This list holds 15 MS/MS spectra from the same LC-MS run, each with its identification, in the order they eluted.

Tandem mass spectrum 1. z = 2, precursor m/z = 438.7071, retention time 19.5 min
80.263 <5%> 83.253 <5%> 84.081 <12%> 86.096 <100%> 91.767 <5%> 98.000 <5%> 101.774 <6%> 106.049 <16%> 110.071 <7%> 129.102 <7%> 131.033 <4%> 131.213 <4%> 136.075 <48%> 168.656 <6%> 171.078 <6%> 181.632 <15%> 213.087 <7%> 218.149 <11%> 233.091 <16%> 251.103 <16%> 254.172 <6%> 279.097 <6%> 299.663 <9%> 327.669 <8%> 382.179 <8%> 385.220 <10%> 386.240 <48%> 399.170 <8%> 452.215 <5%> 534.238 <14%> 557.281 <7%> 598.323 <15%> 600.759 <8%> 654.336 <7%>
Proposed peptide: YDPDPAAK
Confidence in the match: fairly high, 85%
Next best: none close
Precursor mass error: -3.2 ppm
Precursor neutral mass: 875.400 Da
Peaks accounted for:
84.081	immonium K-NH3
129.102	y1-H2O
136.075	immonium Y
218.149	y2
251.103	a2
279.097	b2
299.663	y6 2+
386.240	y4
452.215	int PDPAA
598.323	y6

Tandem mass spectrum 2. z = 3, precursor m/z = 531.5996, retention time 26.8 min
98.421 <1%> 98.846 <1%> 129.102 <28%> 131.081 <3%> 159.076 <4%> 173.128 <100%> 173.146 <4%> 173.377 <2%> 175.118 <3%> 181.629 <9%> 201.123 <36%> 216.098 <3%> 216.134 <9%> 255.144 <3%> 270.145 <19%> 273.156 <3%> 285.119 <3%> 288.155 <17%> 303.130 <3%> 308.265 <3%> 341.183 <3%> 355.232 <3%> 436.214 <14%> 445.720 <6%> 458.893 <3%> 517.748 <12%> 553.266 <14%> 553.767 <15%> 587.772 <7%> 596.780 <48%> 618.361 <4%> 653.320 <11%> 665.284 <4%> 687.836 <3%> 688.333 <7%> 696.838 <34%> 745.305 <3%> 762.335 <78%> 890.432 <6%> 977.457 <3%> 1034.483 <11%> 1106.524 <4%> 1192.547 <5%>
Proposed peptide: SLSLSAGSKPNDSSSR
Confidence in the match: high, 99%
Next best: none close
Precursor mass error: -2.0 ppm
Precursor neutral mass: 1591.777 Da
Peaks accounted for:
131.081	int SA-CO
159.076	int SA
173.128	a2
175.118	y1
201.123	b2
216.098	int SAG
216.134	int SK
255.144	int GSK-H2O
270.145	b3-H2O
273.156	int GSK
288.155	b3
303.130	int SAGS
436.214	y4
445.720	y8 2+
517.748	y10 2+
553.266	y11 2+
553.767	y11 2+ M+1
587.772	y12-H2O 2+
596.780	y12 2+
653.320	y13 2+
665.284	y6
687.836	y14-H2O 2+
688.333	y14-NH3 2+
696.838	y14 2+
745.305	y7-NH3
762.335	y7
890.432	y8
977.457	y9
1034.483	y10
1192.547	y12

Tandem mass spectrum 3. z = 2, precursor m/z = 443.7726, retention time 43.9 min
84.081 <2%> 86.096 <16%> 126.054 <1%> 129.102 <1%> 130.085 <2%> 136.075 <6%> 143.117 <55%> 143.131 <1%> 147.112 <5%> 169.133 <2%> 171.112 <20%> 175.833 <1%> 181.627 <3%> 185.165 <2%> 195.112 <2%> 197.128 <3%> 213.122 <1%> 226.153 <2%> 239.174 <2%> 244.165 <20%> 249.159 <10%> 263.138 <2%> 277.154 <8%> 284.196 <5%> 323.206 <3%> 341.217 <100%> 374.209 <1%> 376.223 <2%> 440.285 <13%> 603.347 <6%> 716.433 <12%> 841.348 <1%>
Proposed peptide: AVLYVPPK
Confidence in the match: high, 99%
Next best: none close
Precursor mass error: -2.0 ppm
Precursor neutral mass: 885.531 Da
Peaks accounted for:
84.081	immonium K-NH3
86.096	immonium L/I
129.102	y1-H2O
130.085	y1-NH3
136.075	immonium Y
143.117	a2
147.112	y1
169.133	int VP-CO
171.112	b2
195.112	int PP
197.128	int VP
226.153	y2-H2O
244.165	y2
249.159	int LY-CO
263.138	int YV
277.154	int LY
284.196	b3
323.206	y3-H2O
341.217	y3
376.223	int VLY
440.285	y4
603.347	y5
716.433	y6

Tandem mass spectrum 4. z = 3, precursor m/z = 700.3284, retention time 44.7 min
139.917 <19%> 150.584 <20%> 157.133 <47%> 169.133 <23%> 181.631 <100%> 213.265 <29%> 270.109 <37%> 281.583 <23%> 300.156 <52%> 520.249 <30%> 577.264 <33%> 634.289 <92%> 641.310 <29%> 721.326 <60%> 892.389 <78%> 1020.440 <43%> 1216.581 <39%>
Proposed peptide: AIDVSGPDGAPVQGNSGGGSSGGR
Confidence in the match: fairly high, 90%
Next best: none close
Precursor mass error: -2.0 ppm
Precursor neutral mass: 2097.963 Da
Peaks accounted for:
157.133	a2
270.109	int GPD
300.156	b3
520.249	y6
577.264	y7
634.289	y8
721.326	y9
892.389	y11
1020.440	y12
1216.581	y14

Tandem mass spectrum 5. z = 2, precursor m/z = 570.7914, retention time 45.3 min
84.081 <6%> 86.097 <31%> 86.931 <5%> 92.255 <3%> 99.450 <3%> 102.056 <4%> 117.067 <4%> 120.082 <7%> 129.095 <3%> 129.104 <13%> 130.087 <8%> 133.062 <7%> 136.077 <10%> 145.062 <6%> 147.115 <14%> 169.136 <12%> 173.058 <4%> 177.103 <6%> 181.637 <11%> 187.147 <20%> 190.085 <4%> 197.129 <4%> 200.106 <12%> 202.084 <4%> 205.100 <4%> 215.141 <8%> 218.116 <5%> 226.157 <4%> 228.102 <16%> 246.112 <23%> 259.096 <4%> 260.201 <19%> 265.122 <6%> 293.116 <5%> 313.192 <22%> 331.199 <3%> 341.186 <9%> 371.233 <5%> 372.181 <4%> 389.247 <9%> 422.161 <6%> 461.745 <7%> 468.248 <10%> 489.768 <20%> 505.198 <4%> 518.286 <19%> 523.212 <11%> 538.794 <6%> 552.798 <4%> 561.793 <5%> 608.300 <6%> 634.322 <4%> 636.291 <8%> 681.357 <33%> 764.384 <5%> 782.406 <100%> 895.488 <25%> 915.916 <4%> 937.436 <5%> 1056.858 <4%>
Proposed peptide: SGTITYEELK
Confidence in the match: high, 99%
Next best: none close
Precursor mass error: -2.4 ppm
Precursor neutral mass: 1139.568 Da
Peaks accounted for:
84.081	immonium K-NH3
86.097	immonium L/I
102.056	immonium E
117.067	a2
129.104	y1-H2O
130.087	y1-NH3
136.077	immonium Y
145.062	b2
147.115	y1
187.147	int TI-CO
197.129	int TI-H2O
215.141	int TI
218.116	a3
228.102	b3-H2O
246.112	b3
259.096	int EE
260.201	y2
265.122	int TY
293.116	int YE
341.186	b4-H2O
371.233	y3-H2O
372.181	int EEL
389.247	y3
422.161	int YEE
489.768	y8-H2O 2+
518.286	y4
523.212	int TYEE
561.793	parent-H2O 2+
681.357	y5
764.384	y6-H2O
782.406	y6
895.488	y7

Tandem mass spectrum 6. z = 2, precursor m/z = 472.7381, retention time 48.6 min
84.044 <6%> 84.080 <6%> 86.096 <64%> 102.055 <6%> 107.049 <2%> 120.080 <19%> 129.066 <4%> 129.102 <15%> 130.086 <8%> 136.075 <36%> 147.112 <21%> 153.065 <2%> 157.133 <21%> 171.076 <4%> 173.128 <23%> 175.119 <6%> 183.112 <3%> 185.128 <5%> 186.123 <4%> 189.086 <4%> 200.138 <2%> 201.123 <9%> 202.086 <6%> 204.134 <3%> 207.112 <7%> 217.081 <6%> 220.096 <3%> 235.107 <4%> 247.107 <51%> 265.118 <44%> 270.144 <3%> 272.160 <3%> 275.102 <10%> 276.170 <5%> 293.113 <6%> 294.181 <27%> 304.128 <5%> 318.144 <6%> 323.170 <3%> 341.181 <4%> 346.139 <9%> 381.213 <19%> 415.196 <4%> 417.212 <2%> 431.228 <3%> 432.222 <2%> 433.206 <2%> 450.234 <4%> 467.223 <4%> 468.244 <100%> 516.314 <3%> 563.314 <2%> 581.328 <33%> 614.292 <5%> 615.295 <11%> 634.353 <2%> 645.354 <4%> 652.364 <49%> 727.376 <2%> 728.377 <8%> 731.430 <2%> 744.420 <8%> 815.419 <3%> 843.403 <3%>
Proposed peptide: EYAISSFK
Confidence in the match: high, 99%
Next best: none close
Precursor mass error: -3.6 ppm
Precursor neutral mass: 943.462 Da
Peaks accounted for:
84.044	immonium E-H2O
84.080	immonium K-NH3
86.096	immonium L/I
102.055	a1
120.080	immonium F
129.102	y1-H2O
130.086	y1-NH3
136.075	immonium Y
147.112	y1
157.133	int AI-CO
173.128	int IS-CO
183.112	int IS-H2O
185.128	int AI
201.123	int IS
207.112	int YA-CO
235.107	int YA
265.118	a2
272.160	int AIS
275.102	b2-H2O
276.170	y2-H2O
293.113	b2
294.181	y2
346.139	b3-H2O
381.213	y3
450.234	y4-H2O
468.244	y4
563.314	y5-H2O
581.328	y5
634.353	y6-H2O
652.364	y6

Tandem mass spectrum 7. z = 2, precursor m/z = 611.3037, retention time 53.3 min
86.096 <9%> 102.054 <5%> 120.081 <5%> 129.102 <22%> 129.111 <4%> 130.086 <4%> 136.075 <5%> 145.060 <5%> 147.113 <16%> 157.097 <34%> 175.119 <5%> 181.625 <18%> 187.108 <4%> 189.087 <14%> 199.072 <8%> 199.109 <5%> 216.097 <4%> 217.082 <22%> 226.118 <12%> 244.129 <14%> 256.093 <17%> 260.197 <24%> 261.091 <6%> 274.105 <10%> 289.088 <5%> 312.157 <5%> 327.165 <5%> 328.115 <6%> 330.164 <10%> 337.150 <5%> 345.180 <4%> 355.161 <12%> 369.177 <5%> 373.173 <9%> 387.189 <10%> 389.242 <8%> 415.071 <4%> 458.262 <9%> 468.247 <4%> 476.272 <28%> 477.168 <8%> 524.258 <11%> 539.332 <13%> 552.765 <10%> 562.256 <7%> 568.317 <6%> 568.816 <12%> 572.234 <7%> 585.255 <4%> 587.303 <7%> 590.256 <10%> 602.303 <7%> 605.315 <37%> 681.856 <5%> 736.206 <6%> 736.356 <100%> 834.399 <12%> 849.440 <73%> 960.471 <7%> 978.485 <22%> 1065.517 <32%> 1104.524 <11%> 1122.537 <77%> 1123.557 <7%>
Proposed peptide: VGSELMESEIK
Confidence in the match: high, 99%
Next best: none close
Precursor mass error: -2.5 ppm
Precursor neutral mass: 1220.593 Da
Peaks accounted for:
86.096	immonium L/I
102.054	immonium E
129.102	a2
130.086	y1-NH3
145.060	int GS
147.113	y1
157.097	b2
189.087	int SE-CO
199.072	int SE-H2O
217.082	int SE
226.118	b3-H2O
244.129	b3
256.093	int GSE-H2O
260.197	y2
261.091	int ME
274.105	int GSE
312.157	int SEL-H2O
330.164	int SEL
345.180	a4
355.161	b4-H2O
373.173	b4
387.189	int GSEL
389.242	y3
458.262	y4-H2O
468.247	b5-H2O
476.272	y4
477.168	int MESE
524.258	y9-H2O 2+
552.765	y10-H2O 2+
587.303	y5-H2O
602.303	parent-H2O 2+
605.315	y5
736.356	y6
849.440	y7
960.471	y8-H2O
978.485	y8
1065.517	y9
1104.524	y10-H2O
1122.537	y10

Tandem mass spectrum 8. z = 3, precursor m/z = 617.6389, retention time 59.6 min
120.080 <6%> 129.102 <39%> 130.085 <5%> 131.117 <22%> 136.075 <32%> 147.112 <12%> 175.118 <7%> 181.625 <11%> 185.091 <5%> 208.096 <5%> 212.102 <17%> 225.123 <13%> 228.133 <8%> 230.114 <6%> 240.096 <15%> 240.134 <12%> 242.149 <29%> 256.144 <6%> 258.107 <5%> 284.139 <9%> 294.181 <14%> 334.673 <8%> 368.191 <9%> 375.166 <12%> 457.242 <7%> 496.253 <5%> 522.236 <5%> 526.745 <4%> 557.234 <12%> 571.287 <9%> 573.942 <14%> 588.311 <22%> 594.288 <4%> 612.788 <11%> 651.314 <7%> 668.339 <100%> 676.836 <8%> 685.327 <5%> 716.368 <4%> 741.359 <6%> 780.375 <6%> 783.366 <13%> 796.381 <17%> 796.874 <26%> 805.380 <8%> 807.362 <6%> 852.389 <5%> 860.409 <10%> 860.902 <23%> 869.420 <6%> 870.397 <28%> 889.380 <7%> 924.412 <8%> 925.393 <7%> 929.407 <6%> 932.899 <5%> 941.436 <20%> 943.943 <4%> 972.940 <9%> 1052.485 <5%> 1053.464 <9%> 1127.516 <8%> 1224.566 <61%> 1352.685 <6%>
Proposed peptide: IQQEKPWASDPNYFK
Confidence in the match: high, 99%
Next best: none close
Precursor mass error: -2.7 ppm
Precursor neutral mass: 1849.895 Da
Peaks accounted for:
120.080	immonium F
129.102	y1-H2O
130.085	y1-NH3
136.075	immonium Y
147.112	y1
212.102	int PN
225.123	b2-NH3
230.114	int QE-CO
240.096	int QE-H2O
242.149	b2
256.144	int PW-CO
258.107	int QE
284.139	int PW
294.181	y2
334.673	y5 2+
375.166	int PNY
457.242	y3
522.236	int PNYF
557.234	int PWASD
571.287	y4
612.788	y10 2+
651.314	y5-NH3
668.339	y5
676.836	y11 2+
741.359	y12 2+
783.366	y6
796.381	y13-H2O 2+
796.874	y13-NH3 2+
805.380	y13 2+
852.389	y7-H2O
860.409	y14-H2O 2+
860.902	y14-NH3 2+
869.420	y14 2+
870.397	y7
924.412	y8-NH3
941.436	y8
1127.516	y9
1224.566	y10

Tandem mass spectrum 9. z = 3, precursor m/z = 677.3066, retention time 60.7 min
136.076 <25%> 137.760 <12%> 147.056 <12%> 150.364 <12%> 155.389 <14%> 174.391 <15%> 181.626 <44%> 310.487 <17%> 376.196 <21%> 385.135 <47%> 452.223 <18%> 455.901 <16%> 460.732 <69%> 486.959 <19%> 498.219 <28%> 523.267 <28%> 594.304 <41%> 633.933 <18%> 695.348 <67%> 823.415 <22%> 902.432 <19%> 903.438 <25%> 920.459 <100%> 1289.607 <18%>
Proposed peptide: ETGDIYSTNEPQTAFNSR
Confidence in the match: fairly high, 90%
Next best: none close
Precursor mass error: -2.2 ppm
Precursor neutral mass: 2028.898 Da
Peaks accounted for:
136.076	immonium Y
376.196	y3
385.135	b4-H2O
452.223	y8-NH3 2+
460.732	y8 2+
498.219	b5-H2O
523.267	y4
594.304	y5
695.348	y6
823.415	y7
902.432	y8-H2O
903.438	y8-NH3
920.459	y8

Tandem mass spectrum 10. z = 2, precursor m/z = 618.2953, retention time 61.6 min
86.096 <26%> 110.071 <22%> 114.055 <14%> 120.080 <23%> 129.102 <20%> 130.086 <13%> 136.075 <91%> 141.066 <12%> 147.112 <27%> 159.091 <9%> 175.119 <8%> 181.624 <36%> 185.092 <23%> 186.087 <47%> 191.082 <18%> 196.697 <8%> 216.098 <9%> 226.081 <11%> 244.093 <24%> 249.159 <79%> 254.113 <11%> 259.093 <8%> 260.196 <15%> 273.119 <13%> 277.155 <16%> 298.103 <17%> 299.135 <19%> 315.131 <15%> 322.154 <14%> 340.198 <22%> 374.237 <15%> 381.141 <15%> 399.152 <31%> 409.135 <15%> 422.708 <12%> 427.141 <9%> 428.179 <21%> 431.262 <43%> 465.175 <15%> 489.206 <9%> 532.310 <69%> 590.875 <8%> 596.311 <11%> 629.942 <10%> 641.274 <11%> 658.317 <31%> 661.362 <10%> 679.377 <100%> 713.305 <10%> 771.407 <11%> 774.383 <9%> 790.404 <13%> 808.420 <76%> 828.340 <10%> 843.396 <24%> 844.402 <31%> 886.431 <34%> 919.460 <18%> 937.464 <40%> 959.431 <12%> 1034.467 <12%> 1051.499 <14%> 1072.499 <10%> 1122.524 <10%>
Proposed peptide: (+42.01)-AANEEFTGNLK
Confidence in the match: high, 99%
Next best: none close
Precursor mass error: -5.6 ppm
Precursor neutral mass: 1234.576 Da
Peaks accounted for:
86.096	immonium L/I
114.055	b1
120.080	immonium F
129.102	y1-H2O
130.086	y1-NH3
147.112	y1
185.092	b2
186.087	int AN
216.098	int NE-CO
226.081	int NE-H2O
244.093	int NE
259.093	int EE
260.196	y2
273.119	int TGN
299.135	b3
315.131	int ANE
340.198	y6 2+
374.237	y3
428.179	b4
431.262	y4
532.310	y5
661.362	y6-H2O
679.377	y6
790.404	y7-H2O
808.420	y7
919.460	y8-H2O
937.464	y8
1034.467	y9-NH3
1051.499	y9

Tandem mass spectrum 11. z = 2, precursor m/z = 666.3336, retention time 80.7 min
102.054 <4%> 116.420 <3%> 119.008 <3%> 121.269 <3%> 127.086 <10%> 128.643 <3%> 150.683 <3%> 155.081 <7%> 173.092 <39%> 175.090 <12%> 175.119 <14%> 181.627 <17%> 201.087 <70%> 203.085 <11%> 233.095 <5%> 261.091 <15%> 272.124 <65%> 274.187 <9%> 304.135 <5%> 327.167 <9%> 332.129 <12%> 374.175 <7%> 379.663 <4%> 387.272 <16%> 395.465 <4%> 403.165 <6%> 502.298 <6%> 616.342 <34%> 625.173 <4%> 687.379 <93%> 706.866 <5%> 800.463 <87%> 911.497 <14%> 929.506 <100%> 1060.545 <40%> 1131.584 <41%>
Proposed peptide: AEAMELANDLVR
Confidence in the match: high, 99%
Next best: none close
Precursor mass error: -1.8 ppm
Precursor neutral mass: 1330.653 Da
Peaks accounted for:
102.054	immonium E
173.092	a2
175.090	int AM-CO
175.119	y1
201.087	b2
203.085	int AM
233.095	int ME-CO
261.091	int ME
272.124	b3
274.187	y2
332.129	int EAM
374.175	int MEL
387.272	y3
403.165	b4
502.298	y4
616.342	y5
687.379	y6
800.463	y7
911.497	y8-H2O
929.506	y8
1060.545	y9
1131.584	y10

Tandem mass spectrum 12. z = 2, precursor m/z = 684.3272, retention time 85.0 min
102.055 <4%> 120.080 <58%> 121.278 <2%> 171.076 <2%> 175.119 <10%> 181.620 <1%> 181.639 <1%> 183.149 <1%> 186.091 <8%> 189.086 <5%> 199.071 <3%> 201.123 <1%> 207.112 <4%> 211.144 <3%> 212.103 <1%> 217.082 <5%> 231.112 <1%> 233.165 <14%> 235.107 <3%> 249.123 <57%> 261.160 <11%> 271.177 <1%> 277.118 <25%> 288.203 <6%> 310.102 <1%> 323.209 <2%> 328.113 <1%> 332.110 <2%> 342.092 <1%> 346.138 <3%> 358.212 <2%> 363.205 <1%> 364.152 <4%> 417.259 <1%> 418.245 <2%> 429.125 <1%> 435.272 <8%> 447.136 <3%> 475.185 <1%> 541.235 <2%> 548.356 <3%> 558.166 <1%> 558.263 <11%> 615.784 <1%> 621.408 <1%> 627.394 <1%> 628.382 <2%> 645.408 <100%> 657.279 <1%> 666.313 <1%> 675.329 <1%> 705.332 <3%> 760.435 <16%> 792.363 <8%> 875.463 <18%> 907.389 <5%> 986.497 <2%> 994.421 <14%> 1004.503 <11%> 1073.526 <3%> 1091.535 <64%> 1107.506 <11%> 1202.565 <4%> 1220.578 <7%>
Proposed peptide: FESEDDPLFLR
Confidence in the match: high, 99%
Next best: none close
Precursor mass error: -0.5 ppm
Precursor neutral mass: 1366.640 Da
Peaks accounted for:
102.055	immonium E
120.080	immonium F
175.119	y1
183.149	int PL-CO
189.086	int ES-CO
199.071	int ES-H2O
211.144	int PL
217.082	int ES
233.165	int LF-CO
249.123	a2
261.160	int LF
271.177	y2-NH3
277.118	b2
288.203	y2
323.209	y5 2+
328.113	int DDP
332.110	int SED
346.138	b3-H2O
358.212	int PLF
364.152	b3
417.259	y3-H2O
418.245	y3-NH3
435.272	y3
447.136	int SEDD
475.185	b4-H2O
548.356	y4
628.382	y5-NH3
645.408	y5
675.329	parent-H2O 2+
760.435	y6
875.463	y7
986.497	y8-H2O
1004.503	y8
1073.526	y9-H2O
1091.535	y9
1202.565	y10-H2O
1220.578	y10

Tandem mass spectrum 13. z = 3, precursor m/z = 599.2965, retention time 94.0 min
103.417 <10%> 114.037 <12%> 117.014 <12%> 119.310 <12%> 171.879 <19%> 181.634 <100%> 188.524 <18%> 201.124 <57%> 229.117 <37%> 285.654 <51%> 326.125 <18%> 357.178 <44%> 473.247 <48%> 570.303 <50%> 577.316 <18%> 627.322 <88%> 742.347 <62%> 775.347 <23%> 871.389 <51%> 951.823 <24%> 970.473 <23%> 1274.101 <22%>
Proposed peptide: DLQLQDLVEDGPPNSR
Confidence in the match: high, 99%
Next best: none close
Precursor mass error: -4.0 ppm
Precursor neutral mass: 1794.868 Da
Peaks accounted for:
201.124	a2
229.117	b2
285.654	y5 2+
357.178	b3
473.247	y4
570.303	y5
627.322	y6
742.347	y7
871.389	y8
970.473	y9

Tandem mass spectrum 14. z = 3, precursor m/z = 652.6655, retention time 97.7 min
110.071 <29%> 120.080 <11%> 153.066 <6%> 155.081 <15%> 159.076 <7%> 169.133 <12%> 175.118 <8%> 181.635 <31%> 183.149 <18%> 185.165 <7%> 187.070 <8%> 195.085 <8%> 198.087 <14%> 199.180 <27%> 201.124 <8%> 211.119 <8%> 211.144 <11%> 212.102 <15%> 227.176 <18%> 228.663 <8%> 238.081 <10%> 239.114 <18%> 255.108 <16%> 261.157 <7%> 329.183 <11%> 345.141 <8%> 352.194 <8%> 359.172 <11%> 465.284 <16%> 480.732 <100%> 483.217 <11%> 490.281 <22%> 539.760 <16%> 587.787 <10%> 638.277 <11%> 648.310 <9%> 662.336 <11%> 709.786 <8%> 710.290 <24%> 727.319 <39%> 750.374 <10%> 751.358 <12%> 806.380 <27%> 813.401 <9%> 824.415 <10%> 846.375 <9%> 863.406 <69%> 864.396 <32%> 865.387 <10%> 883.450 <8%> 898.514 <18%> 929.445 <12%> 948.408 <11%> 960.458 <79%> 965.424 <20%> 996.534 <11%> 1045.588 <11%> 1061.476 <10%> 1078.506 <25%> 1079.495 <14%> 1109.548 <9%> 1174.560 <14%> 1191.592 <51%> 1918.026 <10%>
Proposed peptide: GEGTTLNLPLPGGSGDIAMR
Confidence in the match: fairly high, 90%
Next best: none close
Precursor mass error: -1.8 ppm
Precursor neutral mass: 1954.975 Da
Peaks accounted for:
159.076	a2
175.118	y1
187.070	b2
212.102	int PGG
329.183	int TLN
345.141	b4
480.732	y10 2+
490.281	y4
662.336	y6
806.380	y8
846.375	y9-NH3
863.406	y9
883.450	b9
960.458	y10
996.534	b10

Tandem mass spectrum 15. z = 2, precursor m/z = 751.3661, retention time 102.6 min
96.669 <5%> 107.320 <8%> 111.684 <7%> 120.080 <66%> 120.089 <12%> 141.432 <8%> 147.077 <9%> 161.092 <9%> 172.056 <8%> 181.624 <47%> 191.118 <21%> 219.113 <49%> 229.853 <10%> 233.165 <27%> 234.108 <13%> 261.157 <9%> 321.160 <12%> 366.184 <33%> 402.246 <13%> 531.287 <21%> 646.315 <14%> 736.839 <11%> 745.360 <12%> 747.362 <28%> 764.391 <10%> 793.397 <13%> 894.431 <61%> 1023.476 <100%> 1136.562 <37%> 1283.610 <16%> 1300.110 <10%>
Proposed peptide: FAFIEFTDEVGAR
Confidence in the match: high, 99%
Next best: none close
Precursor mass error: -4.8 ppm
Precursor neutral mass: 1500.718 Da
Peaks accounted for:
120.080	immonium F
191.118	a2
219.113	b2
233.165	int FI-CO
261.157	int FI
366.184	b3
402.246	y4
531.287	y5
646.315	y6
747.362	y7
894.431	y8
1023.476	y9
1136.562	y10

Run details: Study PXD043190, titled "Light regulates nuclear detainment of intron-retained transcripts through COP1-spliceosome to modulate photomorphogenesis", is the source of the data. The specimen is from Arabidopsis thaliana. The sample: genotype: DCS2 overexpression (YFP tag); treatment: immunoprecipitation bait DCS2 (YFP tag). The digest was prepared with trypsin. Note that the data were acquired on Orbitrap Fusion with HCD fragmentation.